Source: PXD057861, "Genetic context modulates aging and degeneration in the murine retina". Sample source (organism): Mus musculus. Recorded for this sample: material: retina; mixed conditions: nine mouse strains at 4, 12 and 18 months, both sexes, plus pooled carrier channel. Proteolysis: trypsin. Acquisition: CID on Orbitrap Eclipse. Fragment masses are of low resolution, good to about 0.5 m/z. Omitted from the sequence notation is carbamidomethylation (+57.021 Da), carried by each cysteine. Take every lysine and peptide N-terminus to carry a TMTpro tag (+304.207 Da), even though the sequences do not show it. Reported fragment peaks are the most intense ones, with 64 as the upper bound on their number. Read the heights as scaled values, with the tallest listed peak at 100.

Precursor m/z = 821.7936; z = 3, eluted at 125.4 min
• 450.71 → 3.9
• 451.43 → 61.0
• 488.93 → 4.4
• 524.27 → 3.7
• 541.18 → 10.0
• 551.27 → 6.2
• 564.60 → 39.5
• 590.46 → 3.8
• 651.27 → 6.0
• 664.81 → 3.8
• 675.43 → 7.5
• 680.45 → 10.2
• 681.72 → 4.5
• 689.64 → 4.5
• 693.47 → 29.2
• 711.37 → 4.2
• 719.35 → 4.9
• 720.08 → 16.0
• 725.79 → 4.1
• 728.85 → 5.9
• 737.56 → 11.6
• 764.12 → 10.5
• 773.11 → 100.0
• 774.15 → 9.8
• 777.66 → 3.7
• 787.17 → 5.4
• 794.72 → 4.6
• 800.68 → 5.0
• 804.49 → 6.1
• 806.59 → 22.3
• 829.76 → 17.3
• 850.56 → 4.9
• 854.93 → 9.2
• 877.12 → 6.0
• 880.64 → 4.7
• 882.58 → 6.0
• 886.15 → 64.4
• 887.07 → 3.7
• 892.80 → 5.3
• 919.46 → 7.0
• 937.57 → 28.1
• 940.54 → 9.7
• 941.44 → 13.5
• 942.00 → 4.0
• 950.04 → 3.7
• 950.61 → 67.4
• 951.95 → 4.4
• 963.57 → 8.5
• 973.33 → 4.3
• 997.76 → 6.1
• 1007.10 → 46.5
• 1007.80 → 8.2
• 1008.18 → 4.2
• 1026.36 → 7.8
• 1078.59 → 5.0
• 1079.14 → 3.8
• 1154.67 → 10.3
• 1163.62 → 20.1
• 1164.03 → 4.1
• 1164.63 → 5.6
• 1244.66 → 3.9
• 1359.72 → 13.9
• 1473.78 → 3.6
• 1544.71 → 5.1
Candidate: MDISADPEPVNALLEIK, confident, 99%
Bond coverage: 10 of 16 | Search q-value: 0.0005 | Protein: E3 ubiquitin-protein ligase DZIP3 (Dzip3, Q7TPV2) | Protein positions: 40-56 | Observed mass: 2462.359 Da | Order not fixed by the main ion series: M1-D2, I3-D6, P7-E8, P9-V10
Fragment annotation: 451.43: y1+ +K, 564.60: y2+ +I, 693.47: y3+ +E, 806.59: y4+ +L, 551.27: b2+ +MD, 937.57: b6+, 1163.62: b8+ +PE, 1359.72: b10+ +PV, 680.45: b10++, 1473.78: b11+ +N, 737.56: b11++, 1544.71: b12+ +A, 773.11: b12++, 829.76: b13++ +L, 886.15: b14++ +L, 950.61: b15++ +E, 1007.10: b16++ +I, 675.43: y3-H2O+, 804.49: b5-H2O+, 919.46: b6-H2O+, 877.12: b14-H2O++, 941.44: b15-H2O++, 764.12: y11++ or b12-H2O++